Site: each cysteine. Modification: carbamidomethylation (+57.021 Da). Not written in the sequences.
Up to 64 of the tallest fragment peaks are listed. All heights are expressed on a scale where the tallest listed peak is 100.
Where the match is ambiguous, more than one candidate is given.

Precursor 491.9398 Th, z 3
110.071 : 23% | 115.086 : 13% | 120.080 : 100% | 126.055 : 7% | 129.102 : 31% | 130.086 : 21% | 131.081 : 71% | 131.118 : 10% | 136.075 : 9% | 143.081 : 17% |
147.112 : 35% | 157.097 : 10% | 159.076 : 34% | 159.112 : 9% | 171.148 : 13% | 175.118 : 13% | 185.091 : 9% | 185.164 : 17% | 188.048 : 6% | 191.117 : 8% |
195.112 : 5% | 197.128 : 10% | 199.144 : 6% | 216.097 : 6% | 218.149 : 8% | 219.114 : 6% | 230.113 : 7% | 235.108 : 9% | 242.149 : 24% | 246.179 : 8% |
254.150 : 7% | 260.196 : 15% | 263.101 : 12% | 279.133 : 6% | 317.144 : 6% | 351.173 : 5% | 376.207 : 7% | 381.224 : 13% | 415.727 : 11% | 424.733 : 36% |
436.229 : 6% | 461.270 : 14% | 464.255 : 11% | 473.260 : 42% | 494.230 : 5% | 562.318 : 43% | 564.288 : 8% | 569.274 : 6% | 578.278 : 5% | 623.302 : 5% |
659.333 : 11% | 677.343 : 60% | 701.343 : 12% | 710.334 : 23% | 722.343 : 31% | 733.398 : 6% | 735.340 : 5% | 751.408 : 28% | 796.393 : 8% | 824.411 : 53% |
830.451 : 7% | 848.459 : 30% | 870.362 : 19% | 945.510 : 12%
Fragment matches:
y(9)++: 473.260
y(8)++: 424.733
y(1): 147.112
y(1)-H2O: 129.102
y(8): 848.459
y(7): 751.408
b(3): 242.149
imm(H): 110.071
y(1)-NH3: 130.086
b(2): 143.081
y(3): 381.224
a(2): 115.086
y(9): 945.510
y(9)-H2O++: 464.255
y(8)-H2O++: 415.727
y(3)++: 191.117
y(7)++: 376.207
y(8)-H2O: 830.451
y(7)-H2O: 733.398
Interpretation: AAVVTSPPPTTAPHK
Certainty: 0.99
Other possibilities: none
Calculated mass: 1472.7987 Da
Precursor mass error: -0.8 ppm
Explained intensity: 34%
Backbone bonds with an ion: 7 of 14
Protein: Alpha-adducin (Add1, Q9QYC0)
Location: 7-21
Species: Mus musculus
Observed mass: 1472.798 Da
Stretches of unproven order: V4-S6, P9-A12, P13-H14

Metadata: Derived from Mus musculus. Experimental condition: genotype: wild type. The protease used was trypsin. MS/MS on Q Exactive Plus, fragmentation by HCD.